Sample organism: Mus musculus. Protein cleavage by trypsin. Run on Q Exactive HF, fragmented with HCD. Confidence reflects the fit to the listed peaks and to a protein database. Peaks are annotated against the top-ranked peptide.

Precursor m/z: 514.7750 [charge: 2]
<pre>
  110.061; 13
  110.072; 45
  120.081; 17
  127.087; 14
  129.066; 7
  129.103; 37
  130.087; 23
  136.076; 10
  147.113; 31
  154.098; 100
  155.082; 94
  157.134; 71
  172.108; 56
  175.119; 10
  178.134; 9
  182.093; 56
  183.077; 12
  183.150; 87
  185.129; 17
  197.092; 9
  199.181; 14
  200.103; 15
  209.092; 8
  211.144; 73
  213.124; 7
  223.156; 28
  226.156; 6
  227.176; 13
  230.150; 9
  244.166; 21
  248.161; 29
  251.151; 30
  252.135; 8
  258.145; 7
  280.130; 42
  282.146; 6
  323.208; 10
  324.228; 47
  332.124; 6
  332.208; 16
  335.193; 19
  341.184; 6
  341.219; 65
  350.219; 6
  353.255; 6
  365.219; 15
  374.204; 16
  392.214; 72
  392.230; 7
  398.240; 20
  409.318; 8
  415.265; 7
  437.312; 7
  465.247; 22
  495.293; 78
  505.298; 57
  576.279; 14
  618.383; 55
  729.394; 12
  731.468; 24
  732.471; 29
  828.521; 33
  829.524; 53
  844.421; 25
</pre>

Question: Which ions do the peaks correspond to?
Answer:
y1 +K: 147.113
y2 +P: 244.166
y3 +P: 341.219
y4 +G: 398.240
y5 +P: 495.293
y7 +SF: 729.394
y8 +D: 844.421
b2 +AL: 185.129
y1-H2O: 129.103
y1-NH3: 130.087
y2-H2O: 226.156
y3-H2O: 323.208
b3-H2O: 282.146
a2: 157.134
int PGP: 252.135
imm(F): 120.081

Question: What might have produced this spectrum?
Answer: ALDSFPGPPK (prob. 99%)
Likely co-fragmented peptide: QAPLLIGSTK/2 at m/z 514.31, with b2 200.103, y2 248.161, y3 335.193, y4 392.214, y5 505.298, y6 618.383, y7 731.468, y8 828.521